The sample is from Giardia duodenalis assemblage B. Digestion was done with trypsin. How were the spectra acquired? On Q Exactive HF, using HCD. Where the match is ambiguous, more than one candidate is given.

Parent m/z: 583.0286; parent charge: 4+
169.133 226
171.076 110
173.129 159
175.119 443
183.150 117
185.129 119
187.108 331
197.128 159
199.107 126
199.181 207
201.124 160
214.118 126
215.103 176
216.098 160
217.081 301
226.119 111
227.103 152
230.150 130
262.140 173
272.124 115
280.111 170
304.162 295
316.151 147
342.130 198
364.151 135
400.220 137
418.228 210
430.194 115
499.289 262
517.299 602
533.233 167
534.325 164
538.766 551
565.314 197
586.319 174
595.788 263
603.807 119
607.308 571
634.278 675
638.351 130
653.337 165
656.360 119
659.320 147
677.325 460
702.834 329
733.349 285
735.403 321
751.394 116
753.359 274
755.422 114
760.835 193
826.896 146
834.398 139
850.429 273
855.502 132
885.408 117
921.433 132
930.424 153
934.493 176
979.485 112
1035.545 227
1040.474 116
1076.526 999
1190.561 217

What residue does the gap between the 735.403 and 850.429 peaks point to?
gap=115.026; residue=aspartate (D); residue mass=115.027

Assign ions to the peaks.
262.140 = y2; 607.308 = y5; 304.162 = y5^2; 735.403 = y6; 850.429 = y7; 1076.526 = y9; 538.766 = y9^2; 1190.561 = y10; 595.788 = y10^2; 702.834 = y12^2; 753.359 = y13^2; 826.896 = y14^2; 230.150 = b2; 418.228 = b4; 517.299 = b5; 677.325 = b6; 1040.474 = b9; 400.220 = b4-18; 499.289 = b5-18; 659.320 = b6-18; 187.108 = internal SV; 199.107 = internal PT; 214.118 = internal VN; 215.103 = internal DV; 217.081 = internal TD; 227.103 = internal PE; 316.151 = internal TDV; 342.130 = internal PED; 364.151 = internal FTD; 430.194 = internal TDVN

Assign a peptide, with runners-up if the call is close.
KTTSVC[Carbamidomethyl]FTDVNPEDKPTFDK
Est. probability: 0.99

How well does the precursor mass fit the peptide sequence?
m/z (calc) = 583.0309; error = -3.9 ppm.

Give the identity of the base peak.
What appears at m/z 1076.526 is y9, namely the last 9 residues (PEDKPTFDK), charge 1+.

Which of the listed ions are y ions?
y2, y5, y6, y7, y9, y10, y12, y13 and y14.